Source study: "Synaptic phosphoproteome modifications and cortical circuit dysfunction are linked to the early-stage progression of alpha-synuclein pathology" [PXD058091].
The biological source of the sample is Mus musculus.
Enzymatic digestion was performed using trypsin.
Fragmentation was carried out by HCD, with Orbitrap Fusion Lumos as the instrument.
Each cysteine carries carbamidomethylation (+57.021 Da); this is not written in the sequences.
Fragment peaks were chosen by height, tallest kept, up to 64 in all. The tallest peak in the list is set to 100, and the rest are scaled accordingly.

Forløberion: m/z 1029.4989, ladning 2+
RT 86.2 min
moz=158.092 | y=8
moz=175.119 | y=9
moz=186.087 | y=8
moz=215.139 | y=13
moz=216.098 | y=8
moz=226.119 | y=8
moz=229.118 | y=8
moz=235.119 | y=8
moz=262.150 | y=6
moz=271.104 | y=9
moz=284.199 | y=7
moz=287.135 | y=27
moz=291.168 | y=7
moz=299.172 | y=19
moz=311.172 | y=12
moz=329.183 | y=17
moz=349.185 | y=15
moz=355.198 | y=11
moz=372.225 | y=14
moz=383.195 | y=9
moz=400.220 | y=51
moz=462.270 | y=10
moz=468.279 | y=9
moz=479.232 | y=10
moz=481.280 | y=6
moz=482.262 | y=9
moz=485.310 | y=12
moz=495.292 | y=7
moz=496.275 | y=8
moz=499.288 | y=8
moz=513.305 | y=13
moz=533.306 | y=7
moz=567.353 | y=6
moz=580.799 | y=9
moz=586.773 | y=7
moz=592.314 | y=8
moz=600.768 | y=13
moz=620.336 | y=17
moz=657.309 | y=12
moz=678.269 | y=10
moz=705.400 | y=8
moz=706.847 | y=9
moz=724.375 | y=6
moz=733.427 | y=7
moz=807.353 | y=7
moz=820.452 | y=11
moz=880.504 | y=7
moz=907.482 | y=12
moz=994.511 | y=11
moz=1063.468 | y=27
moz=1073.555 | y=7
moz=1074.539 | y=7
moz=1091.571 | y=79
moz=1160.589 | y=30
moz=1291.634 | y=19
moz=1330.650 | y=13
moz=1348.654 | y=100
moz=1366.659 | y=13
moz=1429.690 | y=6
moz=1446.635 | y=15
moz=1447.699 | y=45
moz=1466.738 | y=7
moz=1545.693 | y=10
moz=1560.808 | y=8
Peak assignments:
1348.654  y14-H3PO4
1091.571  y11
400.220  b4
1447.699  y15-H3PO4
1160.589  y12-H3PO4
287.135  internal-TNA
299.172  internal-NAL
1291.634  y13-H3PO4
620.336  y6
329.183  b3
349.185  y3
1446.635  y14
372.225  a4
215.139  b2
513.305  b5
907.482  y9
485.310  a5
311.172  b3-H2O
820.452  y8
994.511  y10
462.270  y4
1545.693  y15
580.799  y12-H3PO4^2
175.119  y1
383.195  b4-NH3
496.275  b5-NH3
158.092  y1-NH3
1560.808  y16-H3PO4
186.087  internal-NA
216.098  internal-TN
533.306  y5
733.427  y7
1073.555  y11-H2O
1074.539  y11-NH3
495.292  b5-H2O
284.199  internal-ALV
262.150  y2
724.375  y15-H3PO4^2
Matches:
1. LTNALVGMS(ph)PSSSLSALSSR (high)
Modified residues: phosphorylation on S9
Chemical formula: C82H145N24O33PS
Matched intensity: 73%
Cleavages seen: 16 of 19
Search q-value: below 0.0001
Taxon: Mus musculus
Order not shown by the fragments: L1-T2, G7-S9